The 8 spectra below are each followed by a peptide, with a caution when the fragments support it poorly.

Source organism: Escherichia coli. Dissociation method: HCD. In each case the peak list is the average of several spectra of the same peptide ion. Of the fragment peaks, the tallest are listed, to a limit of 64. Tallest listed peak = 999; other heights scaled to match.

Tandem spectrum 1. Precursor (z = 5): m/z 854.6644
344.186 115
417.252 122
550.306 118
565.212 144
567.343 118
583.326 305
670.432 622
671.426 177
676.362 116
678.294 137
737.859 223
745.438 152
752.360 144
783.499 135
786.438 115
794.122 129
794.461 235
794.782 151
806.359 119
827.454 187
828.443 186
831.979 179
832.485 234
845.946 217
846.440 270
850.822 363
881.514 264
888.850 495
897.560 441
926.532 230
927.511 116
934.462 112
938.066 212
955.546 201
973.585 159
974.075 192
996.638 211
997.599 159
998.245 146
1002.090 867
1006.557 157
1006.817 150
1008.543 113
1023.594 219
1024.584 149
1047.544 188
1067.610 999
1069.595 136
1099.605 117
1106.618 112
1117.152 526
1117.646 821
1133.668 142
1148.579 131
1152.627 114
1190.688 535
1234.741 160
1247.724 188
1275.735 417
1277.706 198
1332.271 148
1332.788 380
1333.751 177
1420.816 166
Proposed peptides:
- DMGGGFLQ[+0.9840]KLTEGASILGLFVMGALVNKWTHVNIPLVVSR | 75%
- DMGGGFLQKLTEGASILGLFVMGALVN[+0.9840]KWTHVNIPLVVSR | 15%
Source protein: PTS system mannose-specific EIID component (manZ, P69805)
Location: 179-218
Fragment ions under the best match: 1067.610 [y19++]; 1002.090 [y18++]; 1117.646 [y20++ 13C]; 670.432 [y6]; 1190.688 [y21++]; 1117.152 [y20++]; 897.560 [y8]; 1275.735 [y23++]; 1332.788 [y24++ 13C]; 850.822 [y23+++]; 881.514 [y15++]; 794.461 [y21+++ 13C]; 832.485 [y14++ 13C]; 938.066 [y16++]; 996.638 [y9]; 974.075 [y17++ 13C]; 831.979 [y14++]; 671.426 [y6 13C]; 1420.816 [y12]; 1234.741 [y11]; 973.585 [y17++]; 794.782 [y21+++ 13C2]; 1332.271 [y24++]; 565.212 [b6]; 1133.668 [y10]; 678.294 [b7]; 783.499 [y7]; 794.122 [y21+++]; 417.252 [internal GLFV]; 567.343 [y10++]; 344.186 [internal LTE]

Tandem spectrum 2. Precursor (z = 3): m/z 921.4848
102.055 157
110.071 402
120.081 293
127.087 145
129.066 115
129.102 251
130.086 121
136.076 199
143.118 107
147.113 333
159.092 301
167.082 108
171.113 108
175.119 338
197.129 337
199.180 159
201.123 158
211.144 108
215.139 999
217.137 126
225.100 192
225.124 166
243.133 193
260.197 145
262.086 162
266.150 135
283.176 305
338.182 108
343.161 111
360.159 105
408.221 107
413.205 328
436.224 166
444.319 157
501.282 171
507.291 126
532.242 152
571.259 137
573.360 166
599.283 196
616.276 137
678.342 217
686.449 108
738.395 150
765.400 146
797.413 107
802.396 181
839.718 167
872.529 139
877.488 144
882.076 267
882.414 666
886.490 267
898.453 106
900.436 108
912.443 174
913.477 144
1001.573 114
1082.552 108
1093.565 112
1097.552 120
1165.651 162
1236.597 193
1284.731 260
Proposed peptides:
- EIGPGVYDIHSPNVPSVEWIEALLK | 90%
Monoisotopic mass: 2761.4327 Da
Share of listed intensity explained: 44%
Source protein: 5-methyltetrahydropteroyltriglutamate--homocysteine methyltransferase (metE, P25665)
Location: 685-709
Fragment ions: 215.139 [a2]; 110.071 [imm. H]; 147.113 [y1]; 413.205 [internal PSVE]; 159.092 [imm. W]; 1284.731 [y11]; 129.102 [y1-H2O]; 136.076 [imm. Y]; 599.283 [internal PSVEW]; 243.133 [b2]; 501.282 [y8++]; 225.124 [b2-H2O]; 573.360 [y5]; 436.224 [b5-H2O]; 102.055 [a1]; 444.319 [y4]; 532.242 [internal PGVYD]; 260.197 [y2]; 872.529 [y7]; 130.086 [y1-NH3]; 1001.573 [y8]; 686.449 [y6]; 338.182 [internal IHS]; 408.221 [internal PNVP]

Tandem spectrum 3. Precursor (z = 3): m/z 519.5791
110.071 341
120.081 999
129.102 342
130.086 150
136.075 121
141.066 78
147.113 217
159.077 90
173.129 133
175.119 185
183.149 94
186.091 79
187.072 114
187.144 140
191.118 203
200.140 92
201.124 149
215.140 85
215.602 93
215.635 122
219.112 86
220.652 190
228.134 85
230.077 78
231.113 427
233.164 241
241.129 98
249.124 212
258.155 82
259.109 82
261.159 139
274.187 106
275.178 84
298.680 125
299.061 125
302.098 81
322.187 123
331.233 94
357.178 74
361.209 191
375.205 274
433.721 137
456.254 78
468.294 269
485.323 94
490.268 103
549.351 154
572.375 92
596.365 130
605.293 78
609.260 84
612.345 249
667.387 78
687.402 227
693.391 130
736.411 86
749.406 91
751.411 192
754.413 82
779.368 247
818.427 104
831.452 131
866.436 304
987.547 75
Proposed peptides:
- EFADN[+0.9840]LDSDFKVR | 99%
Monoisotopic mass: 1555.7155 Da
Share of listed intensity explained: 27%
Source protein: Small ribosomal subunit protein uS3 (rpsC, P0A7V3)
Location: 28-40
Fragment ions: 120.081 [imm. F]; 866.436 [y7]; 249.124 [a2]; 751.411 [y6]; 175.119 [y1]; 549.351 [y4]; 433.721 [y7++]; 274.187 [y2]; 490.268 [y8++]; 275.178 [y4++]; 259.109 [b2-H2O]; 302.098 [internal ADN[+0.9840]]; 605.293 [y10++]

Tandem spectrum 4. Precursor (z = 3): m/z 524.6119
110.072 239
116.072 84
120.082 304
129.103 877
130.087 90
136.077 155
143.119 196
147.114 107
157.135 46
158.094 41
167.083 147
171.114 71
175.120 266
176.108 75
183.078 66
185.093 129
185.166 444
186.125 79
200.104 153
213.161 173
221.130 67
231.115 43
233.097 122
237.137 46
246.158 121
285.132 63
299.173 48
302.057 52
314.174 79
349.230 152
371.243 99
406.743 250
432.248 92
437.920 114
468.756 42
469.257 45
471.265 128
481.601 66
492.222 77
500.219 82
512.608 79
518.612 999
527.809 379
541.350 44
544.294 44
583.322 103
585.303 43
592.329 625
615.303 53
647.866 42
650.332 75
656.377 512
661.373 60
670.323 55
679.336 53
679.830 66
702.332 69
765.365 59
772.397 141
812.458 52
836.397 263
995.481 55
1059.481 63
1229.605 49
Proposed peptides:
- EMKELEDRGIPVR | 99%
Monoisotopic mass: 1570.8137 Da
Share of listed intensity explained: 46%
Source protein: Adenylosuccinate synthetase (purA, P0A7D4)
Location: 83-95
Fragment ions: 518.612 [prec-H2O+++]; 592.329 [y10++]; 656.377 [y11++]; 527.809 [y9++]; 175.120 [y1]; 406.743 [y7++]; 143.119 [internal GI-CO]; 349.230 [y6++]; 471.265 [y8++]; 233.097 [a2]; 437.920 [y11+++]; 583.322 [y10-H2O++]; 371.243 [y3]; 500.219 [b4-H2O]; 186.125 [y3++]; 171.114 [internal GI]; 481.601 [y12+++]; 541.350 [y5]; 647.866 [y11-NH3++]; 158.094 [y1-NH3]

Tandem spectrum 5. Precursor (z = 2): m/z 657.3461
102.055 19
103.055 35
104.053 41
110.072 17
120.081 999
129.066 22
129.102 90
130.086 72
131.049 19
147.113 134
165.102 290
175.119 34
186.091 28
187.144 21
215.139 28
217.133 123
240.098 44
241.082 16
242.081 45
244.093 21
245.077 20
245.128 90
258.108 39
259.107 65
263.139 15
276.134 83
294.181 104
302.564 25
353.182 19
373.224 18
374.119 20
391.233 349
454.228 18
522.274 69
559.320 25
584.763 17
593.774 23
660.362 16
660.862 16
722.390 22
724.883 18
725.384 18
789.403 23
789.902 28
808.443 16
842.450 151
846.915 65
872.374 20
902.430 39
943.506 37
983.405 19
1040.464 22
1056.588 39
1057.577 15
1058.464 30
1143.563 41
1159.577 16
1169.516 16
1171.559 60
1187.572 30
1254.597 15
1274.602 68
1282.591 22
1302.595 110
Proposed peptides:
- EQLTPWLAAER | 90%
Monoisotopic mass: 1312.6776 Da
Share of listed intensity explained: 11%
Fragment ions: 842.450 [y7]; 240.098 [b2-H2O]; 258.108 [b2]; 1056.588 [y9]; 943.506 [y8]; 175.119 [y1]; 559.320 [y5]; 102.055 [a1]; 353.182 [b3-H2O]; 454.228 [b4-H2O]; 241.082 [b2-NH3]; 1057.577 [y9 13C]

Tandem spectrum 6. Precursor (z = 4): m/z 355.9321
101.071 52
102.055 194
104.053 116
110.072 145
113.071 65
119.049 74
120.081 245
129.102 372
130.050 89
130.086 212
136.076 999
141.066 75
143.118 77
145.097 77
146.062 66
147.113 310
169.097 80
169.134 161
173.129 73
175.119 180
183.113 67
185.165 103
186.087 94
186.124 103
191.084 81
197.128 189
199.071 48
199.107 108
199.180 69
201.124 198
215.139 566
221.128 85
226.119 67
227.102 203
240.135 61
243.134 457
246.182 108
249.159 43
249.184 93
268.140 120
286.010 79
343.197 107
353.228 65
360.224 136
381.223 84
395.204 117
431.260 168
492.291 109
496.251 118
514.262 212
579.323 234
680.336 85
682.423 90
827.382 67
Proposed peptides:
- ERLDPSEYANVK | 99%
Monoisotopic mass: 1419.6994 Da
Share of listed intensity explained: 40%
Source protein: Aspartate carbamoyltransferase catalytic subunit (pyrB, P0A786)
Location: 234-245
Fragment ions: 136.076 [imm. Y]; 129.102 [y1-H2O]; 147.113 [y1]; 130.086 [y1-NH3]; 514.262 [b4]; 102.055 [a1]; 431.260 [y4]; 360.224 [y3]; 268.140 [b2-H2O]; 496.251 [b4-H2O]; 246.182 [y2]; 343.197 [y3-NH3]; 680.336 [b6-H2O]; 381.223 [b3-H2O]; 827.382 [b7]

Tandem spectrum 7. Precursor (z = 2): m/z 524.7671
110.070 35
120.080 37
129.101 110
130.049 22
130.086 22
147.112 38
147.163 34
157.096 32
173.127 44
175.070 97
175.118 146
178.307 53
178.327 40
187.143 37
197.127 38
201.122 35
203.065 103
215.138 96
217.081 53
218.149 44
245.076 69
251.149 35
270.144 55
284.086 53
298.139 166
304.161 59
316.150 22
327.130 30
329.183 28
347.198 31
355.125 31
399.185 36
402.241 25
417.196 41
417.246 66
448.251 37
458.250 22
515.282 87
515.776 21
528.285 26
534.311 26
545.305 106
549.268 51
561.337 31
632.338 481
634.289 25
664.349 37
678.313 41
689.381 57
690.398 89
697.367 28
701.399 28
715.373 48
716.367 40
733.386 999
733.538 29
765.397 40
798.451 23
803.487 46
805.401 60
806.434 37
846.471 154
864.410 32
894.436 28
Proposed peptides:
- DSITSQLER | 99%
Monoisotopic mass: 1047.5197 Da
Share of listed intensity explained: 63%
Source protein: Small ribosomal subunit protein uS3 (rpsC, P0A7V3)
Location: 118-126
Fragment ions: 733.386 [y6]; 632.338 [y5]; 298.139 [b3-H2O]; 846.471 [y7]; 175.118 [y1]; 545.305 [y4]; 203.065 [b2]; 175.070 [a2]; 215.138 [internal IT]; 417.246 [y3]; 304.161 [y2]; 715.373 [y6-H2O]; 173.127 [internal SI-CO]; 417.196 [b4]; 716.367 [y6-NH3]; 197.127 [internal IT-H2O]; 187.143 [internal IT-CO]; 399.185 [b4-H2O]; 201.122 [internal SI]; 329.183 [internal SQL]; 528.285 [y4-NH3]; 458.250 [y8-H2O++]; 316.150 [b3]

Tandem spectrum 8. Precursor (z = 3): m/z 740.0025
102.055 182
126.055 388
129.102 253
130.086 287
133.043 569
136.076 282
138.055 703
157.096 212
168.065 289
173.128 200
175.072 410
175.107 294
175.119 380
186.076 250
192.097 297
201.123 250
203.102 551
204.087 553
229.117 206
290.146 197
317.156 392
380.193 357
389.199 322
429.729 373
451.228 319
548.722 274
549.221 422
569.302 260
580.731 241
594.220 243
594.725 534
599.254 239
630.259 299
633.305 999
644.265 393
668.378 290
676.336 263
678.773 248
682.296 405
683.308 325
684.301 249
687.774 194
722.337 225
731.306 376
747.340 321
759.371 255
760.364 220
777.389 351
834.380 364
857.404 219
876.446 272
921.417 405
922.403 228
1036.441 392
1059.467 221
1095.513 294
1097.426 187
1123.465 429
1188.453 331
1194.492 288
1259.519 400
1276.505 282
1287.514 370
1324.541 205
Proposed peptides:
- EPKN[+0.9840]PQTVEASDSSNPM[+15.9949]VDR | 95%
Monoisotopic mass: 2216.9856 Da
Share of listed intensity explained: 27%
Fragment ions: 633.305 [y5]; 1123.465 [y10]; 921.417 [y8]; 317.156 [y5++]; 1036.441 [y9]; 175.119 [y1]; 834.380 [y7]; 747.340 [y6]; 1095.513 [b10]; 1194.492 [y11]; 569.302 [y5-CH4SO]; 684.301 [b13-NH3++]; 1059.467 [y10-CH4SO]; 857.404 [y8-CH4SO]; 290.146 [y2]; 102.055 [a1]